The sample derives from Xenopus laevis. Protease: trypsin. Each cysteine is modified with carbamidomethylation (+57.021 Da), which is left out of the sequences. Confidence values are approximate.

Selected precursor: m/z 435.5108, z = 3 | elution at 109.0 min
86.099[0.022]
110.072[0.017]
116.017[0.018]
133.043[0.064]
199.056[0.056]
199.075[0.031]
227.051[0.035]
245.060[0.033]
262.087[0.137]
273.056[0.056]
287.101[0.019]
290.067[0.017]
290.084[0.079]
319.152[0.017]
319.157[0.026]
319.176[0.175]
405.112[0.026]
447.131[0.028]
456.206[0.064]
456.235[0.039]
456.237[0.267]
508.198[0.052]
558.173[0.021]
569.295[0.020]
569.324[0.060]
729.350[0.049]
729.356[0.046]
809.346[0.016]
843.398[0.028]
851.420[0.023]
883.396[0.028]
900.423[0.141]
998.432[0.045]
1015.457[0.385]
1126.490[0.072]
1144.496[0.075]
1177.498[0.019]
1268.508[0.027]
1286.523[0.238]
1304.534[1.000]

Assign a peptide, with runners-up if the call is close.
CEDGNCIHGSR [99%]

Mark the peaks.
319.176 -> y3, 456.235 -> y4, 569.324 -> y5, 729.350 -> y6, 843.398 -> y7, 900.423 -> y8, 1015.457 -> y9, 1144.496 -> y10, 290.084 -> b2, 405.112 -> b3, 883.396 -> y8-NH3, 998.432 -> y9-NH3, 1126.490 -> y10-H2O, 558.173 -> b5-H2O, 133.043 -> a1, 262.087 -> a2, 1304.534 -> precursor, 287.101 -> internal DGN, 447.131 -> internal DGNC, 86.099 -> Imm-L/I, 110.072 -> Imm-H

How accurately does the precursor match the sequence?
Using the theoretical m/z of 435.5084, one obtains an error of +5.5 ppm.

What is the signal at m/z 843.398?
It is y7 at m/z 843.398: the last 7 residues (NCIHGSR), charge 1+.

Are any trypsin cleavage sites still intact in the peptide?
Count: 0.

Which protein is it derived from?
Very low-density lipoprotein receptor isoform X1 (vldlr.L, A0A1L8HY46), residues 284 to 294; it is shared, with other genes numbering 2.